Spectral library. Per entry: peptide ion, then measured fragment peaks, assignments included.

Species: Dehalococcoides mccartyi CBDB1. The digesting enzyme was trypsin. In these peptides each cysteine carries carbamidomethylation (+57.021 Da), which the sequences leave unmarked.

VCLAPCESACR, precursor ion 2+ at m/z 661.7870
{134.501, 0.024}
{147.092, 0.039}
{162.742, 0.020}
{162.793, 0.020}
{175.090, 0.033}
{175.119, 0.035} [y1]
{178.053, 0.034}
{180.762, 0.021}
{210.025, 0.097}
{226.054, 0.020}
{232.111, 0.033} [a2]
{234.470, 0.022}
{243.080, 0.036}
{246.126, 0.025} [int CL-CO]
{258.144, 0.022}
{260.106, 0.334} [b2]
{274.121, 0.033} [int CL]
{274.812, 0.021}
{282.145, 0.037}
{282.181, 0.121} [int LAP]
{300.119, 0.022}
{337.133, 0.021}
{345.159, 0.098} [int CLA]
{345.197, 0.021} [a3]
{356.500, 0.020}
{359.100, 0.032}
{373.190, 0.251} [b3]
{401.748, 0.020}
{416.232, 0.046} [a4]
{440.176, 0.076} [y7^2]
{444.227, 0.099} [b4]
{475.696, 0.046} [y8^2]
{476.810, 0.021}
{498.750, 0.023}
{522.522, 0.022}
{559.210, 0.026}
{579.683, 0.021}
{582.346, 0.053}
{603.826, 0.029}
{604.331, 0.036}
{612.343, 0.061}
{612.832, 0.138}
{623.265, 0.043}
{644.384, 0.029}
{709.204, 0.030}
{782.290, 0.026} [y6]
{817.754, 0.025}
{828.681, 0.025}
{879.345, 1.000} [y7]
{883.414, 0.047}
{885.427, 0.039}
{887.425, 0.050}
{892.136, 0.023}
{920.192, 0.021}
{950.384, 0.311} [y8]
{955.094, 0.020}
{1005.495, 0.031}
{1063.466, 0.298} [y9]
{1099.442, 0.048}
{1119.601, 0.021}
{1137.912, 0.022}
{1141.518, 0.022}
{1267.641, 0.024}
{1332.818, 0.022}
How sure: 0.99

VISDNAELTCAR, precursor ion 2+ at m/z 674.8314
{147.092, 0.276}
{175.119, 0.023} [y1]
{178.053, 0.024}
{185.165, 0.576} [a2]
{190.116, 0.023}
{210.025, 0.086}
{213.160, 0.199} [b2]
{258.144, 0.032}
{276.155, 0.067}
{286.140, 0.095}
{300.193, 0.033} [b3]
{317.109, 0.036} [int SDN]
{332.983, 0.023}
{359.101, 0.501}
{365.634, 0.024}
{388.147, 0.050} [int SDNA]
{389.240, 0.022}
{399.224, 0.059}
{406.188, 0.068} [y3]
{409.230, 0.029}
{415.185, 0.036}
{457.226, 0.028}
{487.217, 0.032}
{499.263, 0.023}
{502.327, 0.024}
{507.235, 0.168} [y4]
{512.234, 0.026} [b5-NH3]
{529.269, 0.028}
{543.050, 0.023}
{600.301, 0.029} [b6]
{601.304, 0.147}
{604.262, 0.026}
{616.797, 0.033}
{620.318, 0.232} [y5]
{620.788, 0.079}
{625.306, 0.063}
{629.785, 0.031}
{631.369, 0.136}
{635.772, 0.034}
{636.273, 0.461}
{656.423, 0.039}
{657.347, 0.084}
{657.438, 0.105}
{665.822, 0.027} [prec-H2O^2]
{729.340, 0.023} [b7]
{739.292, 0.024}
{747.355, 0.105}
{749.363, 0.274} [y6]
{820.399, 0.118} [y7]
{912.443, 0.221}
{913.447, 0.612}
{934.443, 0.147} [y8]
{940.055, 0.024}
{954.823, 0.024}
{1047.689, 0.021}
{1049.471, 0.119} [y9]
{1088.784, 0.022}
{1118.496, 0.046} [y10-H2O]
{1119.482, 0.049} [y10-NH3]
{1124.461, 0.027}
{1125.453, 0.181}
{1136.502, 1.000} [y10]
{1156.812, 0.022}
{1336.809, 0.023}
How sure: 0.99

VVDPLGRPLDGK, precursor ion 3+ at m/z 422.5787
{120.081, 0.084}
{129.102, 0.130} [y1-H2O]
{130.086, 0.070} [y1-NH3]
{135.080, 0.103}
{136.075, 0.126}
{147.113, 0.169} [y1]
{165.102, 0.080}
{167.064, 0.150}
{171.149, 0.741} [a2]
{173.129, 0.079}
{175.119, 0.259}
{178.054, 0.091}
{183.150, 0.071}
{185.092, 0.102}
{187.107, 0.068} [y2-NH3]
{187.693, 0.070}
{196.145, 0.205}
{197.129, 0.338}
{199.144, 0.127} [b2]
{199.180, 0.153}
{204.134, 0.500} [y2]
{210.025, 0.350}
{211.145, 0.063}
{212.021, 0.127}
{214.155, 0.170}
{218.117, 0.078}
{225.124, 0.112}
{227.176, 0.071}
{236.128, 0.126}
{242.150, 0.083}
{246.157, 0.339}
{262.151, 0.072}
{276.134, 0.154}
{303.171, 0.285}
{319.162, 0.066} [y3]
{321.181, 0.284}
{326.172, 0.101} [int DPL]
{354.165, 0.150}
{359.241, 0.310}
{404.219, 0.125}
{404.981, 0.074}
{412.753, 0.953}
{420.735, 0.064}
{442.278, 0.167}
{467.778, 0.078} [y9-H2O^2]
{472.289, 0.077}
{472.325, 0.392}
{476.783, 1.000} [y9^2]
{509.734, 0.070}
{534.297, 0.531} [y10^2]
{583.361, 0.064}
{601.367, 0.728}
{617.362, 0.102}
{712.317, 0.099}
{714.457, 0.065}
{724.406, 0.082} [y7-H2O]
{742.424, 0.294} [y7]
{749.431, 0.420}
{806.451, 0.067}
{845.138, 0.065}
{855.505, 0.187} [y8]
{864.459, 0.184}
{921.482, 0.076}
{952.552, 0.094} [y9]
How sure: 0.99